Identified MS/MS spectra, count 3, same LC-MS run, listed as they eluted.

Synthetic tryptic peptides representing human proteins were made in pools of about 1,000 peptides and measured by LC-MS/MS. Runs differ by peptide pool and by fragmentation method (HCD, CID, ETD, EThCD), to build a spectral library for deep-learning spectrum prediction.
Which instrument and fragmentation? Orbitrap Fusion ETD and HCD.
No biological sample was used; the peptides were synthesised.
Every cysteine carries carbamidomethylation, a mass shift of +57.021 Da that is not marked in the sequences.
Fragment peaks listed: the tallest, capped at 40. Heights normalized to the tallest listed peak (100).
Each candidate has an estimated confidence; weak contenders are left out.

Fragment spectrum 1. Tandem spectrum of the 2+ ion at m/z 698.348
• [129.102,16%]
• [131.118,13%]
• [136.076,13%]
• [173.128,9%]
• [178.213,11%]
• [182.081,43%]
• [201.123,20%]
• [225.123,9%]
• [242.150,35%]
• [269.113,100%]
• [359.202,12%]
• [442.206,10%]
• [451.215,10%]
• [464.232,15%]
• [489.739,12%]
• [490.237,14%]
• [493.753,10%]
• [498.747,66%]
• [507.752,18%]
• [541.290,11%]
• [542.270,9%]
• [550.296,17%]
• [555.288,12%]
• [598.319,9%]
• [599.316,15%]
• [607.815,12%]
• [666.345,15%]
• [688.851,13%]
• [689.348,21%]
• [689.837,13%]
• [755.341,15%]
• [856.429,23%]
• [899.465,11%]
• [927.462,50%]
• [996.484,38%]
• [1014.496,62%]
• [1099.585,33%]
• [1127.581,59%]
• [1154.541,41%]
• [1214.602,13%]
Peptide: LQTNRDGAASLSY
Match confidence: near certain
Modifications: none | Elemental formula: C58H94N18O22 | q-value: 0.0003 | Peptide ends: one end was not made by the enzyme | Order taken from the database: L1-Q2, T3-A8
Fragment assignments: 182.08 y1, 269.11 y2, 1154.54 y11, 242.15 b2, 856.43 b8, 927.46 b9, 464.23 b9^2, 1014.50 b10, 507.75 b10^2, 1127.58 b11, 1214.60 b12, 607.82 b12^2, 451.22 y4-H2O, 225.12 b2-NH3, 996.48 b10-H2O, 498.75 b10-H2O^2, 555.29 b11-H2O^2, 899.47 a9, 1099.59 a11, 689.35 prec-H2O^2, 689.84 prec-NH3^2, 173.13 SL-CO internal, 201.12 SL internal, 136.08 immonium Y

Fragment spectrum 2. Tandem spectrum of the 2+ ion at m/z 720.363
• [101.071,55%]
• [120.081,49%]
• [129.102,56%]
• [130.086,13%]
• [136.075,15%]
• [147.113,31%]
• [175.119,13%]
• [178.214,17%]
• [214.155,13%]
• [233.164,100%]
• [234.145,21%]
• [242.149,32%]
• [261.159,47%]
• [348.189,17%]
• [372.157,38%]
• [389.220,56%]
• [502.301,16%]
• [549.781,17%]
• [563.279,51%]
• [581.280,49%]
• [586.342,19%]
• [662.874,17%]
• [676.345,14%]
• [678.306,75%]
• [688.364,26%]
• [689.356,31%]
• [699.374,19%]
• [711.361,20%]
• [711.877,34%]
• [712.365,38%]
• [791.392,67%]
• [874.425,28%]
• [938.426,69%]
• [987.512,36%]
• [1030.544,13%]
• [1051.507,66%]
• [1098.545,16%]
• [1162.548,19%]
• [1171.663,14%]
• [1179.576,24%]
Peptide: FLQLM(ox)IDSQNSK
Match confidence: near certain
Modifications: oxidation on M5 | Elemental formula: C62H102N16O21S | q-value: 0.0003 | Peptide ends: one end was not made by the enzyme | Order taken from the database: F1-L2, S8-Q9
Fragment assignments: 147.11 y1, 234.15 y2, 348.19 y3, 563.28 y5, 678.31 y6, 791.39 y7, 938.43 y8, 1051.51 y9, 1179.58 y10, 261.16 b2, 389.22 b3, 502.30 b4, 129.10 y1-H2O, 130.09 y1-NH3, 874.43 y8-CH4SO, 987.51 y9-CH4SO, 1162.55 y10-NH3, 581.28 y10-H2O^2, 233.16 a2, 688.36 prec-CH4SO^2, 711.36 prec-H2O^2, 214.16 LQ-CO internal, 242.15 LQ internal, 101.07 immonium Q, 120.08 immonium F

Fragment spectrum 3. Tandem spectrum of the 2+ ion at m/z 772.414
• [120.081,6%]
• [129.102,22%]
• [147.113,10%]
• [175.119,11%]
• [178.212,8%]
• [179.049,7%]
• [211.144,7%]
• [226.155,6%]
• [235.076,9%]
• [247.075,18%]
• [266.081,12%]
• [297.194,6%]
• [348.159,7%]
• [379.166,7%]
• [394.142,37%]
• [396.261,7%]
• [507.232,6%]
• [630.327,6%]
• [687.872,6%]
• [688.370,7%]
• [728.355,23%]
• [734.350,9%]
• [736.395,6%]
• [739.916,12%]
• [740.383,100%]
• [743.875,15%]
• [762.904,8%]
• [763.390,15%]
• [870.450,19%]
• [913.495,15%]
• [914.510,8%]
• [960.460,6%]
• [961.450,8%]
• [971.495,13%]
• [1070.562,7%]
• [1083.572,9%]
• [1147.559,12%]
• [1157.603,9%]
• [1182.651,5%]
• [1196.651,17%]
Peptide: APKVSM(ox)PDVDLNLK isolated at M+1
Match confidence: very likely
Modifications: oxidation on M6 | Elemental formula: C67H115N17O22S | Order taken from the database: S5-M6, P7-L13
Fragment assignments: 147.11 y1, 913.50 y8, 1147.56 y10, 687.87 y12^2, 736.40 y13^2, 297.19 b3, 396.26 b4, 630.33 b6, 129.10 y1-H2O, 1083.57 y10-CH4SO, 1182.65 y11-CH4SO, 739.92 prec-CH4SO^2, 762.90 prec-H2O^2, 763.39 prec-NH3^2, 688.37 y12^2 isotope, 914.51 y8 isotope